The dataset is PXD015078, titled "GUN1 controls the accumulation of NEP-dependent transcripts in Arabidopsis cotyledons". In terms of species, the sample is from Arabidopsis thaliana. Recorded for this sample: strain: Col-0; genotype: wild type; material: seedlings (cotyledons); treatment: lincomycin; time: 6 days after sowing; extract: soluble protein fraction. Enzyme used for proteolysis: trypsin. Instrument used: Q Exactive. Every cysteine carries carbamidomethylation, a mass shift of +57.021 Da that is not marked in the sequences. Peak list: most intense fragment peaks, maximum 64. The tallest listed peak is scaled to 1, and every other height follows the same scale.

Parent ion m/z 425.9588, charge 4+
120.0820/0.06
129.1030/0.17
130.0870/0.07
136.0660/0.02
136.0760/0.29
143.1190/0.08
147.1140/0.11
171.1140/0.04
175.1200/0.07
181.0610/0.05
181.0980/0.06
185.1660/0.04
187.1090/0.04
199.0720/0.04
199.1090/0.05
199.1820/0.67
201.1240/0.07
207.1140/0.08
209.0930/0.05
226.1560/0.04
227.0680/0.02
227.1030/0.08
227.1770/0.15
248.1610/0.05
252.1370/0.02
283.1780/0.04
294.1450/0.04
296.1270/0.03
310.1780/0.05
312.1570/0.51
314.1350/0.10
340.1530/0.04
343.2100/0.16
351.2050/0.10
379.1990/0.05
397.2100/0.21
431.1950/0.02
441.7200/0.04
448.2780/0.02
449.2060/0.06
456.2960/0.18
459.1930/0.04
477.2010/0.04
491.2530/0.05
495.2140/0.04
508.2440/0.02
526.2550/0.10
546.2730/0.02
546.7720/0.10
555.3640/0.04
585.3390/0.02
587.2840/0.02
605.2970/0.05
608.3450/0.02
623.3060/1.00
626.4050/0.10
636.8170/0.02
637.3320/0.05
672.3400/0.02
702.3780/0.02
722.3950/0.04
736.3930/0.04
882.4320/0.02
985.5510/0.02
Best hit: EDLAYQVCHHSITK
Conf.: 0.99
Formula: C73H113N21O24S | Precursor mass error: +4.3 ppm
Labelled peaks: y1 147.1140, y2 248.1610, y4 448.2780, y5 585.3390, y6 722.3950, y7 882.4320, y7^2 441.7200, y8^2 491.2530, y10^2 636.8170, y11^2 672.3400, y1-H2O 129.1030, y1-NH3 130.0870, y9-H2O^2 546.2730, y9-NH3^2 546.7720, b2-H2O 227.0680, b3-H2O 340.1530, Imm-Y 136.0760